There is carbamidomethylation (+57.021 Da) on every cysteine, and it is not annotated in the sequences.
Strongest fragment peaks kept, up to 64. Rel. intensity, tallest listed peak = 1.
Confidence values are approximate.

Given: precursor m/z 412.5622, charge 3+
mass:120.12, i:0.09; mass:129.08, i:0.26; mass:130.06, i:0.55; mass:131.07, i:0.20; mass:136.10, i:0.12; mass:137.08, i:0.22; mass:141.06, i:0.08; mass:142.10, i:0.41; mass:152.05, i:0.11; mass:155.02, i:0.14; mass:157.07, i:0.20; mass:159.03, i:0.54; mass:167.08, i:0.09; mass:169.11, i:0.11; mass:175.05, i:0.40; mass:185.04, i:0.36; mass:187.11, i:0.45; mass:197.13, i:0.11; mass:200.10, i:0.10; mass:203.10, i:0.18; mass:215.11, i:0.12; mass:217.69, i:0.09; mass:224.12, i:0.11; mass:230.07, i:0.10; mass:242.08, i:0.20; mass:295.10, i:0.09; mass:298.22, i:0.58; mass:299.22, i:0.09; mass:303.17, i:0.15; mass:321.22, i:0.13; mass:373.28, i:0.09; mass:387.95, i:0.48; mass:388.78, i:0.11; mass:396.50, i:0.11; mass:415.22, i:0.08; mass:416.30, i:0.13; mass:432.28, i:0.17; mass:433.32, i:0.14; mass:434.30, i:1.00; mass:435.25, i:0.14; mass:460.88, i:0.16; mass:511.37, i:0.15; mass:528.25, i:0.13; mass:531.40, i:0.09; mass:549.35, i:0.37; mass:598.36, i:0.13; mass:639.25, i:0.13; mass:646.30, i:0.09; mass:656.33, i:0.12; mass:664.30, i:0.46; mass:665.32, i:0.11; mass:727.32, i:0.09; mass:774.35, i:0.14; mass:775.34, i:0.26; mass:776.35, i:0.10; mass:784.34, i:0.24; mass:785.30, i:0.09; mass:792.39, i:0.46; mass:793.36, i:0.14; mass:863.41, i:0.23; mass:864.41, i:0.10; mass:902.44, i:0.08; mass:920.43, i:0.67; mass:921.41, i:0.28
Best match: ITTGAQDDLR[Label:13C(6)15N(4)]K[Label:13C(6)15N(2)] (0.99)
Chemical formula: C38[13C]12H88N10[15N]6O19
Error: +0.9 ppm
Matched intensity: 51%
Bond coverage: 9 of 10
From protein: Mitochondrial inner membrane m-AAA protease component AFG3L2 (AFG3L2, Q9Y4W6)
Location: 642-652
Species: Homo sapiens
Measured neutral mass: 1234.665 Da
Order taken from the database: I1-T2
Interpreted peaks:
mass:120.12, i:0.09, ann:?; mass:129.08, i:0.26, ann:?; mass:130.06, i:0.55, ann:?; mass:131.07, i:0.20, ann:?; mass:136.10, i:0.12, ann:?; mass:137.08, i:0.22, ann:y1-H2O+; mass:141.06, i:0.08, ann:?; mass:142.10, i:0.41, ann:?; mass:152.05, i:0.11, ann:?; mass:155.02, i:0.14, ann:y1+; mass:157.07, i:0.20, ann:?; mass:159.03, i:0.54, ann:?; mass:167.08, i:0.09, ann:?; mass:169.11, i:0.11, ann:?; mass:175.05, i:0.40, ann:?; mass:185.04, i:0.36, ann:?; mass:187.11, i:0.45, ann:a2+; mass:197.13, i:0.11, ann:b2-H2O+; mass:200.10, i:0.10, ann:?; mass:203.10, i:0.18, ann:?; mass:215.11, i:0.12, ann:b2+; mass:217.69, i:0.09, ann:y3++; mass:224.12, i:0.11, ann:?; mass:230.07, i:0.10, ann:?; mass:242.08, i:0.20, ann:?; mass:295.10, i:0.09, ann:?; mass:298.22, i:0.58, ann:b3-H2O+; mass:299.22, i:0.09, ann:?; mass:303.17, i:0.15, ann:y2-H2O+; mass:321.22, i:0.13, ann:y2+; mass:373.28, i:0.09, ann:b4+; mass:387.95, i:0.48, ann:?; mass:388.78, i:0.11, ann:?; mass:396.50, i:0.11, ann:?; mass:415.22, i:0.08, ann:?; mass:416.30, i:0.13, ann:y3-H2O+; mass:432.28, i:0.17, ann:y7++; mass:433.32, i:0.14, ann:?; mass:434.30, i:1.00, ann:y3+; mass:435.25, i:0.14, ann:y3+ isotope; mass:460.88, i:0.16, ann:y8++; mass:511.37, i:0.15, ann:y9++; mass:528.25, i:0.13, ann:?; mass:531.40, i:0.09, ann:?; mass:549.35, i:0.37, ann:y4+; mass:598.36, i:0.13, ann:?; mass:639.25, i:0.13, ann:?; mass:646.30, i:0.09, ann:?; mass:656.33, i:0.12, ann:?; mass:664.30, i:0.46, ann:y5+; mass:665.32, i:0.11, ann:y5+ isotope; mass:727.32, i:0.09, ann:?; mass:774.35, i:0.14, ann:?; mass:775.34, i:0.26, ann:?; mass:776.35, i:0.10, ann:?; mass:784.34, i:0.24, ann:b8-H2O+; mass:785.30, i:0.09, ann:b8-H2O+ isotope; mass:792.39, i:0.46, ann:y6+; mass:793.36, i:0.14, ann:y6+ isotope; mass:863.41, i:0.23, ann:y7+; mass:864.41, i:0.10, ann:y7+ isotope; mass:902.44, i:0.08, ann:?; mass:920.43, i:0.67, ann:y8+; mass:921.41, i:0.28, ann:y8+ isotope

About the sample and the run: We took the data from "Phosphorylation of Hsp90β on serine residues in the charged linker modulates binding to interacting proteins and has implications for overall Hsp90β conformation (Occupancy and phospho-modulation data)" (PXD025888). Derived from Homo sapiens. Data were collected on Orbitrap Fusion. Fragment m/z values are accurate only to about 0.5.